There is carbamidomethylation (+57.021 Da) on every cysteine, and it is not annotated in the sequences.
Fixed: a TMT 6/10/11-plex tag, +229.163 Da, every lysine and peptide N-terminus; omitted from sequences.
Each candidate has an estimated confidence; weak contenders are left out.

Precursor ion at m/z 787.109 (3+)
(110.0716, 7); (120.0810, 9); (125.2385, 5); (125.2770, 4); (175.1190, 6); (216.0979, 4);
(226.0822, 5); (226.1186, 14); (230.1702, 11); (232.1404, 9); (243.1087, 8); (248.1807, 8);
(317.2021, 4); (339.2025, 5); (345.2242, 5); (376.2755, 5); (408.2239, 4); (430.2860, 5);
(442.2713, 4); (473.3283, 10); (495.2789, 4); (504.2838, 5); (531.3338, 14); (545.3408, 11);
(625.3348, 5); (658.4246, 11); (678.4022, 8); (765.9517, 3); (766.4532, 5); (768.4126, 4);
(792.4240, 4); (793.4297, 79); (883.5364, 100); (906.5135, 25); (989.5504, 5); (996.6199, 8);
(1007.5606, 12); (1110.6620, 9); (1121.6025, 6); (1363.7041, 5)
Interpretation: SLTFDITNQNIPQLSLIGR, 0.99
Theoretical neutral mass: 2358.3110 Da
Cleavages seen: 16 of 18
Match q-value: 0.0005
Order not fixed by the main ion series: P12-Q13, S15-L16
Peaks accounted for:
(110.0716, 7) unassigned; (120.0810, 9) imm. F; (125.2385, 5) unassigned; (125.2770, 4) unassigned; (175.1190, 6) y1; (216.0979, 4) internal TN;
(226.0822, 5) unassigned; (226.1186, 14) internal PQ; (230.1702, 11) intact tag; (232.1404, 9) y2; (243.1087, 8) internal NQ; (248.1807, 8) unassigned;
(317.2021, 4) b1; (339.2025, 5) internal IPQ; (345.2242, 5) y3; (376.2755, 5) unassigned; (408.2239, 4) unassigned; (430.2860, 5) b2;
(442.2713, 4) y8²⁺; (473.3283, 10) unassigned; (495.2789, 4) unassigned; (504.2838, 5) unassigned; (531.3338, 14) b3; (545.3408, 11) y5;
(625.3348, 5) unassigned; (658.4246, 11) y6; (678.4022, 8) b4; (765.9517, 3) unassigned; (766.4532, 5) unassigned; (768.4126, 4) unassigned;
(792.4240, 4) unassigned; (793.4297, 79) b5; (883.5364, 100) y8; (906.5135, 25) b6; (989.5504, 5) b7-H2O; (996.6199, 8) y9;
(1007.5606, 12) b7; (1110.6620, 9) y10; (1121.6025, 6) b8; (1363.7041, 5) b10

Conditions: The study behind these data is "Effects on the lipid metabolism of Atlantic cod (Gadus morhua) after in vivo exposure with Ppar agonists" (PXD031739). This sample is of Gadus morhua origin. Experimental condition: material: liver. Protein cleavage by trypsin. The instrument was Q Exactive, and the fragmentation method was HCD.